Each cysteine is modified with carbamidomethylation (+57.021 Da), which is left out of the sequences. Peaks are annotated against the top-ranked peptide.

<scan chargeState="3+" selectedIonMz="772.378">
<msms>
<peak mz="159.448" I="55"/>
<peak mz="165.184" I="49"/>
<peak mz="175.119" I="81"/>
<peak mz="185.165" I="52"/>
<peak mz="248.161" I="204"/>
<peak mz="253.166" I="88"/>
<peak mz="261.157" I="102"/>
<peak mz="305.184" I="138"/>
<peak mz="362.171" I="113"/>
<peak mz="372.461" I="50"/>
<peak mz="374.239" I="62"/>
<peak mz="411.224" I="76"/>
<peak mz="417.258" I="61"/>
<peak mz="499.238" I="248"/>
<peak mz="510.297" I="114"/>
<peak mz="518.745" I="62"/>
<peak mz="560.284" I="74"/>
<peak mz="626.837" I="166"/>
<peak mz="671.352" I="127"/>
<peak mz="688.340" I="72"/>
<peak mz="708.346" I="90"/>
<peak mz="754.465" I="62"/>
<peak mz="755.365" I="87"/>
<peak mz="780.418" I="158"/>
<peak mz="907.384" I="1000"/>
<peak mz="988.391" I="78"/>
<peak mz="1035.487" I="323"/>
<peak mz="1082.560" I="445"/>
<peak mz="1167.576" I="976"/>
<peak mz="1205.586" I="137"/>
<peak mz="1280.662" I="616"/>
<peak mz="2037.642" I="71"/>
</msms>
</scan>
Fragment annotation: 248.161 = y2 +TK | 305.184 = y3 +G | 907.384 = y8 | 1035.487 = y9 +K | 1205.586 = y11 +GI | 417.258 = b3 +IRF | 780.418 = b6 +PEH | 499.238 = b8^2 +CG | 1167.576 = b10 +IG | 1280.662 = b11 +I | 253.166 = b2-NH3
Leading candidate: IRFPEHCGIGIKPCSEEGTK
How sure: 0.99
Close rivals: none in contention
PTMs: only the fixed ones
Bonds covered: 9 of 19
Neutral mass: 2314.112 Da

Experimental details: Species sampled: Enterobacter cloacae. Recorded for this sample: strain: ATCC 23355; material: cell lysate; extract: streptavidin enrichment of click-labelled proteins. Protease used: trypsin. Instrument = Q Exactive Plus. Fragments with a clear isotope pattern were recalculated as singly charged ions.